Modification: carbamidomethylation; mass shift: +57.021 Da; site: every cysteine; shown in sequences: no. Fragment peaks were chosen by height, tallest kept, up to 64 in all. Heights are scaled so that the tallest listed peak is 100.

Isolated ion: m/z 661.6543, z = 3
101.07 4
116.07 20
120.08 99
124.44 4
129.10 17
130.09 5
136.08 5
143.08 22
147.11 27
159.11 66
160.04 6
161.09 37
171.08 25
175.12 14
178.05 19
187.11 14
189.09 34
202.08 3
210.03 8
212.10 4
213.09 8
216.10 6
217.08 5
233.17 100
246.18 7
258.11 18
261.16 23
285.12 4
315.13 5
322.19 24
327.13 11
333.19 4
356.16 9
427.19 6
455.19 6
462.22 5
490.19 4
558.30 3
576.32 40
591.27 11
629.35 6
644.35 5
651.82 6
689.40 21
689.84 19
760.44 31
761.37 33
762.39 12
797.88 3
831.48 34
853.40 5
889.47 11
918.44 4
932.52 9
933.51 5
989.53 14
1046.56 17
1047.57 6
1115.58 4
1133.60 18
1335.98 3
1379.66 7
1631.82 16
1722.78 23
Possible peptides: {"FIETNPDNYKGIEESAR": 0.99}
PTMs: none | Molecular formula: C86H131N23O31 | Theoretical neutral mass: 1981.9381 Da | Mass error: +1.5 ppm | Intensity explained: 35% | Cleavages seen: 9 of 16 | Order not fixed by the main ion series: E3-N5, P6-Y9, G11-I12, S15-A16
Ions assigned: imm. F 120.08; imm. Y 136.08; y(1) 175.12; a(2) 233.17; b(2) 261.16; internal NPD 327.13; y(3) 333.19; y(4) 462.22; internal PDNY 490.19; y(5) 591.27; y(12) 2+ 689.84; y(7) 761.37; y(15)-NH3 2+ 853.40; y(8) 889.47; y(16) 2+ 918.44; y(15) 1722.78

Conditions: Protein cleavage by trypsin. The instrument used was Orbitrap Fusion. The peak lists were processed by MaxQuant, which moves fragments of known charge to their 1+ m/z.